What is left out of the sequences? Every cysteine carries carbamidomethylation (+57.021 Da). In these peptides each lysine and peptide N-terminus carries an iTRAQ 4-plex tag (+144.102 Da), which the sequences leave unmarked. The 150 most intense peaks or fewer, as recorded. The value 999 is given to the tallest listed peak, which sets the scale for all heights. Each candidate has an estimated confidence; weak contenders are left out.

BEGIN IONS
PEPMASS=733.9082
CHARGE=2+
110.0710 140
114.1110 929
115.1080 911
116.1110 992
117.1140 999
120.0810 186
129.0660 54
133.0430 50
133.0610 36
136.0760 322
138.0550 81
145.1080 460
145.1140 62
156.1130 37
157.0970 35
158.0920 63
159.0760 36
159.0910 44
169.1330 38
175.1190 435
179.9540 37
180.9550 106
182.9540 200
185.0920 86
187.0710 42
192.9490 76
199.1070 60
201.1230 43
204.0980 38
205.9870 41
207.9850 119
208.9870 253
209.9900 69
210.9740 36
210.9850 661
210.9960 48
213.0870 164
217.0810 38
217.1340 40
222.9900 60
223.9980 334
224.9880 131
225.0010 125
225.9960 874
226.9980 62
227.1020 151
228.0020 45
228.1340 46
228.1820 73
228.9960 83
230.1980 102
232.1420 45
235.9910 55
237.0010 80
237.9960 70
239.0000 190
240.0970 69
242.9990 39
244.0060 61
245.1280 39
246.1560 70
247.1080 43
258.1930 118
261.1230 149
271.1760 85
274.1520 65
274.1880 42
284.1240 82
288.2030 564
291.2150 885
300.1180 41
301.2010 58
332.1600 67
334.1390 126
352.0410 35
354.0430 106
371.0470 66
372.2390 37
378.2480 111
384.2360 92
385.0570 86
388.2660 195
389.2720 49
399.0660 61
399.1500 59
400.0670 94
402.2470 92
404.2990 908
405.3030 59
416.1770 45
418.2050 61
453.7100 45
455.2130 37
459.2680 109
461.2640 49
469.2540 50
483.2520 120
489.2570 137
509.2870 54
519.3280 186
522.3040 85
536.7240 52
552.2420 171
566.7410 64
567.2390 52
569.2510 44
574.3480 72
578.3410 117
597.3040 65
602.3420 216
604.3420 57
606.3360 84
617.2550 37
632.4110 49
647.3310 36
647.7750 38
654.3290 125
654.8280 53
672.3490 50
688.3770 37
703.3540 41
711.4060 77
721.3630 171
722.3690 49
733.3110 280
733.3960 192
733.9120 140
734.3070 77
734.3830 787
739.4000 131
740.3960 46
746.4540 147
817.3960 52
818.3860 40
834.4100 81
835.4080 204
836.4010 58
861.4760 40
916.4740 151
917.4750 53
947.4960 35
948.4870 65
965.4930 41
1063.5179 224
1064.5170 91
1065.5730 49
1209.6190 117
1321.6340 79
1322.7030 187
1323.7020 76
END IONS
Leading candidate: IGSGFDNIDIK [near certain]
Calculated mass: 1465.8020 Da; Error: -0.1 ppm; Explained intensity: 41%; Backbone bonds with an ion: 9 of 10; Protein: C-terminal-binding protein 1 (Ctbp1, O88712); Location: 98-108; Measured neutral mass: 1465.802 Da; Order taken from the database: G2-S3
Identified fragments: {"291.2150": "y1+", "404.2990": "y2+", "519.3280": "y3+", "632.4110": "y4+", "746.4540": "y5+", "861.4760": "y6+", "1065.5730": "y8+", "1209.6190": "y10+", "258.1930": "b1+", "402.2470": "b3+", "459.2680": "b4+", "606.3360": "b5+", "721.3630": "b6+", "835.4080": "b7+", "948.4870": "b8+", "1063.5179": "b9+", "274.1880": "y1-NH3+", "384.2360": "b3-H2O+", "703.3540": "b6-H2O+", "817.3960": "b7-H2O+", "818.3860": "b7-NH3+", "230.1980": "a1+", "578.3410": "a5+", "733.9120": "precursor++", "120.0810": "imm(F)", "145.1080": "whole tag", "114.1110": "reporter", "115.1080": "reporter", "116.1110": "reporter", "117.1140": "reporter", "405.3030": "y2+ isotope", "722.3690": "b6+ isotope", "1064.5170": "b9+ isotope"}

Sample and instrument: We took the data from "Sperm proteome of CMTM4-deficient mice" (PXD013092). Source species: Mus musculus. The sample: material: sperm; itraq mix: Cmtm4 knockout and wild type. Digested with trypsin. MS used: Q Exactive.